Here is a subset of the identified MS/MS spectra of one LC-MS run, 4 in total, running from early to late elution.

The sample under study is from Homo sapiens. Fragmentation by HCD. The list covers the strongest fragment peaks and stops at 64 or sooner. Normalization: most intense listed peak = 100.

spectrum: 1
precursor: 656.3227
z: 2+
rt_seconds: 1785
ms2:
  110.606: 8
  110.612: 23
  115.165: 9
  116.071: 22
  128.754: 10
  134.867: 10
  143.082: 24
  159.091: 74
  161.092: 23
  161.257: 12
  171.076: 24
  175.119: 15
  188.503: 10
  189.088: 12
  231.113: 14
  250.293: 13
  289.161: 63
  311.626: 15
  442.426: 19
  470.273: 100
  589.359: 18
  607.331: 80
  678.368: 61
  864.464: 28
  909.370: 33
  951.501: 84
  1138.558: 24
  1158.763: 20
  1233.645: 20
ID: SSWSSVAHPTPR (prob. 0.99)
Calculated monoisotopic mass: 1310.6367 Da
Fragment assignments:
immonium W: 159.091
y1: 175.119
y4: 470.273
y5: 607.331
y6: 678.368
y8: 864.464
y9: 951.501

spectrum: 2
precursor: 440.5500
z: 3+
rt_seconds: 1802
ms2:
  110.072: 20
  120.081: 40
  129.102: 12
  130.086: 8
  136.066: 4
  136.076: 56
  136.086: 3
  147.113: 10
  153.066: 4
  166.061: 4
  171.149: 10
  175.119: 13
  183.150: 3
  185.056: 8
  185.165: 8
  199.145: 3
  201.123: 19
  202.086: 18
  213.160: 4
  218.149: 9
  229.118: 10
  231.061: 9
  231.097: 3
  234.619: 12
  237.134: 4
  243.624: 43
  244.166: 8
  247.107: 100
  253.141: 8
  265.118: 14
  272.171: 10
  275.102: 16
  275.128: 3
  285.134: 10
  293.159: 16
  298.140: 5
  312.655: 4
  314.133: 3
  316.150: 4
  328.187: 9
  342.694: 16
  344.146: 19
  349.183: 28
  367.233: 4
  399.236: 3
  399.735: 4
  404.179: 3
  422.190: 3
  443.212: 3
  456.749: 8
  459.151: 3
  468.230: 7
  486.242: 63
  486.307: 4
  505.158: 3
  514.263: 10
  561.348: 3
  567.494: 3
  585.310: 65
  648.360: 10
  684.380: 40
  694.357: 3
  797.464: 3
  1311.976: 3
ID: EYDDIVVHSSR (prob. 0.90)
Calculated monoisotopic mass: 1318.6153 Da
Fragment assignments:
immonium H: 110.072
immonium Y: 136.076
internal VV-CO: 171.149
y1: 175.119
internal IV-CO: 185.165
internal VV: 199.145
internal DI-CO: 201.123
internal IV: 213.160
internal DI: 229.118
internal DD: 231.061
y4-H2O++: 234.619
internal VH: 237.134
y4++: 243.624
a2: 265.118
b2-H2O: 275.102
y5++: 293.159
internal DIV: 328.187
y6++: 342.694
internal DDI: 344.146
y3: 349.183
y7++: 399.236
internal DDIV: 443.212
y8++: 456.749
y4-H2O: 468.230
y4: 486.242
b4-H2O: 505.158
y9++: 514.263
y5: 585.310
y6: 684.380
y7: 797.464

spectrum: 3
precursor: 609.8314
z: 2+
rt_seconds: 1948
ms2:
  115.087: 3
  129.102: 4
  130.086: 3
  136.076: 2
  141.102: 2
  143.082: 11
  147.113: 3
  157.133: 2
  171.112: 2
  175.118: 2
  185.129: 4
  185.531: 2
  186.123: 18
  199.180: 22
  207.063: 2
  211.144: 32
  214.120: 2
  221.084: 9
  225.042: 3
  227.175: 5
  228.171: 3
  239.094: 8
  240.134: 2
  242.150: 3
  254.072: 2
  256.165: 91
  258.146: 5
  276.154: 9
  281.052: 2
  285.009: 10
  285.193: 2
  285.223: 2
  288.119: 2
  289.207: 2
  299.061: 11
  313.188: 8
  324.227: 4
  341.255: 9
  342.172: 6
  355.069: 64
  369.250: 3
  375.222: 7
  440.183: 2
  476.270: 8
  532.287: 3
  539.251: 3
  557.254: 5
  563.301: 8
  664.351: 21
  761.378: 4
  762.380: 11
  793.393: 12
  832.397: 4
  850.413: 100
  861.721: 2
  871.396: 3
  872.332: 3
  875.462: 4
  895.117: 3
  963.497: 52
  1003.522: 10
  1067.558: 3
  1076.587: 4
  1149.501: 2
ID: AAILGETSTVEK (prob. 0.99)
Calculated monoisotopic mass: 1217.6503 Da
Fragment assignments:
a2: 115.087
y1-H2O: 129.102
y1-NH3: 130.086
b2: 143.082
y1: 147.113
internal AI-CO: 157.133
internal LG: 171.112
internal AI: 185.129
internal IL-CO: 199.180
internal IL: 227.175
a3: 228.171
b3: 256.165
y2-H2O: 258.146
y2: 276.154
internal GET: 288.119
a4: 341.255
b4: 369.250
y3: 375.222
y4: 476.270
y5: 563.301
y6: 664.351
y7: 793.393
y8-H2O: 832.397
y8: 850.413
y9: 963.497
y10: 1076.587

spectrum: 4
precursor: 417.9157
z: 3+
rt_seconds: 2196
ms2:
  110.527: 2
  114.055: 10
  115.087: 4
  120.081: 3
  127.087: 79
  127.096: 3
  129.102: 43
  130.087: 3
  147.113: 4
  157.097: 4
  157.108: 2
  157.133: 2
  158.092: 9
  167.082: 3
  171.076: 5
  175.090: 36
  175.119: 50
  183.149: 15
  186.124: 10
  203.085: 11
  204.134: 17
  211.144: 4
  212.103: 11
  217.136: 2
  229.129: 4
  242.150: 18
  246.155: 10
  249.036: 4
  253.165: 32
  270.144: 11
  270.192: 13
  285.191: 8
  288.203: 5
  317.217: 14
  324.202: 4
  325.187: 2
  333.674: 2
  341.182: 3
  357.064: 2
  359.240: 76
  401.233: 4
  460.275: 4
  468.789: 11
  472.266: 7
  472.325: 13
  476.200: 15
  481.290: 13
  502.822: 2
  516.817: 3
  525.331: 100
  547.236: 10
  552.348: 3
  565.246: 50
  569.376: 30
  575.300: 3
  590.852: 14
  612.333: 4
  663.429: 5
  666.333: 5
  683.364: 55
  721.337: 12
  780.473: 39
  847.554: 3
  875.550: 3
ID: AMLRPNPILAR (prob. 0.99)
Calculated monoisotopic mass: 1250.7281 Da
Fragment assignments:
y1-H2O: 157.108
y1-NH3: 158.092
a2: 175.090
y1: 175.119
internal PI-CO: 183.149
b2: 203.085
internal PI: 211.144
internal PN: 212.103
y2-NH3: 229.129
y2: 246.155
internal LR: 270.192
y5++: 285.191
internal NPI: 325.187
b6-NH3++: 333.674
y3: 359.240
internal MLR: 401.233
y8-NH3++: 460.275
y8++: 468.789
b4: 472.266
y4: 472.325
internal LRPN: 481.290
y9-NH3++: 516.817
y9++: 525.331
y5-NH3: 552.348
y5: 569.376
y10++: 590.852
b6-NH3: 666.333
b6: 683.364
y7: 780.473